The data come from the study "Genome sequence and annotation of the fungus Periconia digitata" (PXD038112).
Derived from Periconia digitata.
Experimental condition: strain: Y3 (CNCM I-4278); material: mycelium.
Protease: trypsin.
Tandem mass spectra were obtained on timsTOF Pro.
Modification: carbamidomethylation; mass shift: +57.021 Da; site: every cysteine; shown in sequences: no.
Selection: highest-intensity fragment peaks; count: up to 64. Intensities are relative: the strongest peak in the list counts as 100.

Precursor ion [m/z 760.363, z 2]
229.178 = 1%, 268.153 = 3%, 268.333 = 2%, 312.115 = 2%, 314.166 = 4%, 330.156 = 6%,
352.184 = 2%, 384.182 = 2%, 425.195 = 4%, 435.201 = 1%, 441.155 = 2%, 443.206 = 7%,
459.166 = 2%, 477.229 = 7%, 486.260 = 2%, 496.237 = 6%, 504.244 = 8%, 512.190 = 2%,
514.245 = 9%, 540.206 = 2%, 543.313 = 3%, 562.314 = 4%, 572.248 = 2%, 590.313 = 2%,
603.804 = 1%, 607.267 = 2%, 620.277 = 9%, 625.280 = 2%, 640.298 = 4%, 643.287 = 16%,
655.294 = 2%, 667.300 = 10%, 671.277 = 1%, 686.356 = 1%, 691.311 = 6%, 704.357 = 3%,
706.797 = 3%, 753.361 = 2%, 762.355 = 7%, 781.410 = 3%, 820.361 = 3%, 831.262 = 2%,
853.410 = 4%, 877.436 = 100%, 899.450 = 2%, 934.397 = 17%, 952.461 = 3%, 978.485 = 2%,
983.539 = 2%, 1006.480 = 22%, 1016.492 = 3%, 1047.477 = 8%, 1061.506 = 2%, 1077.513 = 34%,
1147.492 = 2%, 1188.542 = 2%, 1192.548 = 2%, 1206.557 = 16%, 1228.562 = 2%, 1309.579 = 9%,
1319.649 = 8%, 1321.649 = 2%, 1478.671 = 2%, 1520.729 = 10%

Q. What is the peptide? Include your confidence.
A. EALEAEPLYEAER
P(correct): 0.99

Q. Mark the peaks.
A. 877.436 -> y7, 1077.513 -> y9, 1006.480 -> y8, 1206.557 -> y10, 643.287 -> b6, 667.300 -> y5, 514.245 -> b5, 1319.649 -> y11, 504.244 -> y4, 443.206 -> b4, 477.229 -> int. LYEA, 496.237 -> b5-H2O, 853.410 -> b8, 425.195 -> b4-H2O, 314.166 -> b3, 1016.492 -> b9, 1188.542 -> y10-H2O, 625.280 -> b6-H2O

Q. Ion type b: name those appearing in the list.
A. b3, b4, b5, b6, b8 and b9.

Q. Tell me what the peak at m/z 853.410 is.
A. m/z 853.410 is identified as b8, representing the first 8 residues (EALEAEPL), charge 1+.